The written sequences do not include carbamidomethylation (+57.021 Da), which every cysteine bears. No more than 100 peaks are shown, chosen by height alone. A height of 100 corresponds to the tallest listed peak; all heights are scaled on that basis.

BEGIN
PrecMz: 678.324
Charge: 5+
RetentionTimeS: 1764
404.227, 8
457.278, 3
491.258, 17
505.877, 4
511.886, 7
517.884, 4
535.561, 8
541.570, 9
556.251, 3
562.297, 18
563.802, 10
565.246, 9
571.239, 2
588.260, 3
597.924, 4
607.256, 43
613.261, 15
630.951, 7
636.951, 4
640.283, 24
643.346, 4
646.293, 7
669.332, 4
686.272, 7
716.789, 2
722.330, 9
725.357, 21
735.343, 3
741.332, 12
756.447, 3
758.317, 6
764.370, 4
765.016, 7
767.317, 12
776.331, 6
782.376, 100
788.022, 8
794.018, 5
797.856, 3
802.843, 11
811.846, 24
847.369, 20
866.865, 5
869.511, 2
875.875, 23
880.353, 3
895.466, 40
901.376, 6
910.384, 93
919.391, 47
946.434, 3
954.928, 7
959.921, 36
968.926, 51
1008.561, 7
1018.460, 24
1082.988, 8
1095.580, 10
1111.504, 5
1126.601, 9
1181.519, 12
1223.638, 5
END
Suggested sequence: SPRDDDGHGTHTSSTAAGSVVEGASLLGYASGTAR
Estimated confidence: very high, 99%
PTMs: none
Ion assignments: 404.227 is y4, 491.258 is y5, 517.884 is b15+++, 541.570 is b16+++, 562.297 is y6, 565.246 is b17+++, 571.239 is b5, 613.261 is b19+++, 646.293 is b20+++, 686.272 is b6, 716.789 is b14-H2O++, 722.330 is b22+++, 725.357 is y7, 741.332 is b23+++, 764.370 is y8-H2O, 765.016 is b24+++, 767.317 is b15-H2O++, 776.331 is b15++, 782.376 is y8, 794.018 is b25+++, 802.843 is b16-H2O++, 811.846 is b16++, 847.369 is b17++, 866.865 is b18-H2O++, 875.875 is b18++, 880.353 is b8, 895.466 is y9, 910.384 is b19-H2O++, 919.391 is b19++, 959.921 is b20-H2O++, 968.926 is b20++, 1008.561 is y10, 1018.460 is b21++, 1082.988 is b22++, 1095.580 is y11, 1111.504 is b23++, 1181.519 is b25-H2O++, 1223.638 is y13

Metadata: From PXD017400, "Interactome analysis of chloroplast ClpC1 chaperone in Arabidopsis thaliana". The analysed material came from Arabidopsis thaliana. Sample details: material: rosette leaf, StrepTactin affinity eluate. The proteins underwent trypsin digestion. Mass spectrometer: Q Exactive.